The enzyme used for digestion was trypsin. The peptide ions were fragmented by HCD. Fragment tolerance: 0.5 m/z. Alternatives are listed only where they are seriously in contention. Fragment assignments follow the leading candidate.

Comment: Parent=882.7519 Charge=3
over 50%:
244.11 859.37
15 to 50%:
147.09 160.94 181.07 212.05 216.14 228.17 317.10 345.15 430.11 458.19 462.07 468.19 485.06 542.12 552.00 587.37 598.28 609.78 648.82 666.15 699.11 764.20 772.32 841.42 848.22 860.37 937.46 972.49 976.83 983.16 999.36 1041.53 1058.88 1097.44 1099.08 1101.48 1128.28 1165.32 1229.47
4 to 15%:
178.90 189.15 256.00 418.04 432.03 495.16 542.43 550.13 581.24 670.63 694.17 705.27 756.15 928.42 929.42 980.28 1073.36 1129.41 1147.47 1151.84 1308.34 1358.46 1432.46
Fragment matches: y1 147.09, y2 244.11, y3 345.15, y4 458.19, y5 587.37, y6 772.32, y7 859.37, y8 972.49, y9 1101.48, y14 3+ 550.13, y18 2+ 1058.88, b2 189.15, b3 317.10, b4 430.11, b9 999.36, b10 1128.28, y7-H2O 841.42, b14-H2O 2+ 764.20, a2 160.94, b11 or y21 2+ 1229.47, y7 isotope 860.37, b10 isotope 1129.41
Interpretation: TSQLTDHSEETNSDELSK[Carbamidomethyl]ELTPK
Estimated probability: 65%
Other candidates: TSQLTDHSEETNSDELSKE[Carbamidomethyl]LTPK - 10%
Observed mass: 2645.234 Da